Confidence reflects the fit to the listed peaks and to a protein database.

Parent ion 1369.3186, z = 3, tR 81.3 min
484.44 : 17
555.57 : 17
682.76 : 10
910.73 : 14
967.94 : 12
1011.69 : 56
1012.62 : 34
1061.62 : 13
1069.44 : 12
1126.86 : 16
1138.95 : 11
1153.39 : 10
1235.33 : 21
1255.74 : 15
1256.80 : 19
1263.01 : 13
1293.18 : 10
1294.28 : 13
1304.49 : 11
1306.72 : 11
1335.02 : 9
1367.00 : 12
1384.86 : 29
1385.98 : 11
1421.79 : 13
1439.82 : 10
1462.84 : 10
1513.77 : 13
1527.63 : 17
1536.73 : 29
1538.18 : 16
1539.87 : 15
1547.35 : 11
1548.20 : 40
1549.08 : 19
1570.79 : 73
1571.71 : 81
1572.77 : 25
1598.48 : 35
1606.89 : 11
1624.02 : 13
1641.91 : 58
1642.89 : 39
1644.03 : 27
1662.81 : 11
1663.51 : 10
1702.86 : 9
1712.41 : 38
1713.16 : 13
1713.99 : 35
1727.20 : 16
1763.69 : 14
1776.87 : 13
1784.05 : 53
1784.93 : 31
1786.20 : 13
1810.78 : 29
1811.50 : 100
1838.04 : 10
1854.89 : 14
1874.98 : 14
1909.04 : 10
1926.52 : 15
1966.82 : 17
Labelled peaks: 484.44 (y4) | 555.57 (y5 +A) | 910.73 (y9) | 1011.69 (y10 +T) | 1255.74 (y12 +ED) | 1384.86 (y13 +E) | 1513.77 (y14 +E) | 1570.79 (y15 +G) | 1641.91 (y16 +A) | 1784.05 (y18 +AA) | 1854.89 (y19 +A) | 1598.48 (y32^2) | 1712.41 (y34^2 +VE) | 1810.78 (y36^2 +PV) | 1874.98 (y37^2 +E) | 1548.20 (b30^2) | 1727.20 (b34^2) | 1966.82 (b39^2) | 1838.04 (y19-NH3) | 1462.84 (y30-H2O^2) | 1153.39 (b22-H2O^2) | 1126.86 (y11 or b21^2) | 1662.81 (b33^2 or y33^2) | 1012.62 (y10+i) | 1385.98 (y13+i) | 1571.71 (y15+i) | 1642.89 (y16+i) | 1784.93 (y18+i)
Candidate peptides:
1. ADK(carb)EPVVERPVAEEEGEDSAAAAAAGEEEDTGAQVAPIVR | high, 85%
2. another sequence or form | very low, 15%
Mods: carbamylation on K3
Calculated mass: 4104.9360 Da
Mass error: -0.5 ppm
Explained intensity: 57%
Bonds covered: 17 of 39

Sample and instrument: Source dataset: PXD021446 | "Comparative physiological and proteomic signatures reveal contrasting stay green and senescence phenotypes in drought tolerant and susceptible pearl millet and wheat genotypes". Species in the dataset: Triticum aestivum and [Pennisetum] glaucum subsp. monodii. The sample: extract: total protein, SDS-PAGE pre-fractionated, in-gel tryptic digest. The digest was prepared with trypsin. MS2 spectra: CID, acquired on LTQ Orbitrap Elite. Fragment masses are of low resolution, good to about 0.5 m/z.